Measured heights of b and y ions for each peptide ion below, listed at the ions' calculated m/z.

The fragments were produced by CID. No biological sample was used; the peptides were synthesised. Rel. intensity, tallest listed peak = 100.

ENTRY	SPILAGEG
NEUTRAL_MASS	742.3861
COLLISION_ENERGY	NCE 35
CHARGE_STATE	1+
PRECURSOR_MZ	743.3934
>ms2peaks
262.103,1 = y3
298.176,9 = b3
333.140,1 = y4
411.260,19 = b4
446.225,15 = y5
482.297,45 = b5
539.319,19 = b6
559.309,3 = y6
668.361,100 = b7

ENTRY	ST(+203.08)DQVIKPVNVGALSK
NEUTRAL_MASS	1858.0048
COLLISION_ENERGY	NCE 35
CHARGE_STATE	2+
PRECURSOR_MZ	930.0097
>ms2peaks
347.229,3 = y3
418.266,2 = y4
475.287,10 = y5
507.193,1 = b3
563.353,1 = y11^2
574.356,5 = y6
612.887,1 = y12^2
643.335,1 = b10^2
676.917,61 = y13^2
688.399,10 = y7
721.380,1 = b12^2
734.320,13 = b5
756.899,2 = b13^2
787.467,2 = y8
813.441,3 = b14^2
856.957,2 = b15^2
884.520,100 = y9
886.494,14 = y15^2
1012.615,49 = y10
1125.699,41 = y11
1171.620,4 = b9
1224.767,11 = y12
1285.663,2 = b10
1352.826,4 = y13
1384.732,2 = b11
1467.853,1 = y14
1512.790,2 = b13
1625.875,4 = b14

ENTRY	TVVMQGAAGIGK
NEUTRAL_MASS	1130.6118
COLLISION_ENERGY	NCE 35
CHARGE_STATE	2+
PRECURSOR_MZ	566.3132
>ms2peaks
201.123,31 = b2
204.134,27 = y2
300.192,22 = b3
317.218,5 = y3
351.201,2 = y8^2
374.240,17 = y4
431.232,12 = b4
445.277,12 = y5
466.255,49 = y10^2
516.314,10 = y6
559.291,12 = b5
573.336,36 = y7
616.312,5 = b6
687.349,3 = b7
701.394,32 = y8
758.387,12 = b8
815.408,7 = b9
832.435,58 = y9
928.492,46 = b10
931.503,100 = y10
985.514,7 = b11

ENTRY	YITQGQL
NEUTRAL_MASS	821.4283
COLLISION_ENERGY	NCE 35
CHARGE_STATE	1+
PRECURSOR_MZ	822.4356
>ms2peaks
277.155,6 = b2
317.182,7 = y3
378.202,3 = b3
445.241,20 = y4
506.261,27 = b4
546.288,93 = y5
563.282,24 = b5
659.372,2 = y6
691.341,100 = b6

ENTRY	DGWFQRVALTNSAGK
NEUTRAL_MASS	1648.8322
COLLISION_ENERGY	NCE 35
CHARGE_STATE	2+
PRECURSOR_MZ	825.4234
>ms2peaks
275.171,1 = y3
359.135,2 = b3
362.203,3 = y4
445.219,2 = b7^2
476.246,4 = y5
506.203,1 = b4
508.796,1 = y10^2
537.280,2 = b9^2
572.825,2 = y11^2
577.294,10 = y6
587.804,1 = b10^2
644.825,1 = b11^2
646.359,5 = y12^2
688.341,3 = b12^2
690.378,10 = y7
723.860,4 = b13^2
739.399,3 = y13^2
752.371,6 = b14^2
761.415,15 = y8
767.910,100 = y14^2
790.363,9 = b6
860.484,4 = y9
889.432,6 = b7
960.469,14 = b8
1016.585,3 = y10
1073.553,17 = b9
1144.643,2 = y11
1174.600,8 = b10
1288.643,5 = b11
1291.712,3 = y12
1375.675,4 = b12
1446.712,9 = b13
1503.734,10 = b14

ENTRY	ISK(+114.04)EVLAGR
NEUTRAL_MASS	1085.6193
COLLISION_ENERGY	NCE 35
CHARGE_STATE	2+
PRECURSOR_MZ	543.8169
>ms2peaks
175.119,2 = y1
201.123,2 = b2
232.140,17 = y2
303.178,33 = y3
416.262,43 = y4
443.759,91 = y7^2
456.761,2 = b8^2
487.275,100 = y8^2
515.330,45 = y5
572.304,7 = b4
644.373,53 = y6
671.372,17 = b5
784.456,18 = b6
855.493,13 = b7
886.510,10 = y7
912.515,2 = b8
973.543,5 = y8

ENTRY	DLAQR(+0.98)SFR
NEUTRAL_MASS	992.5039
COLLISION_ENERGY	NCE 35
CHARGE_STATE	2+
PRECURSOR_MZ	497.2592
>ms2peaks
175.119,8 = y1
229.118,47 = b2
300.155,30 = b3
322.187,27 = y2
347.685,14 = y5^2
383.204,100 = y6^2
409.219,61 = y3
410.203,13 = b7^2
428.214,22 = b4
439.746,8 = y7^2
566.305,45 = y4
585.299,12 = b5
672.331,9 = b6
694.363,46 = y5
765.400,67 = y6
819.400,5 = b7

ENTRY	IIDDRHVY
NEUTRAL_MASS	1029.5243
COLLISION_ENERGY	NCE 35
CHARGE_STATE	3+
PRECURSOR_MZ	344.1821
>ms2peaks
182.081,18 = y1
227.175,11 = b2
281.150,5 = y2
287.658,4 = y4^2
375.698,4 = b6^2
402.685,91 = y6^2
425.233,7 = b7^2
457.229,6 = b4
459.227,100 = y7^2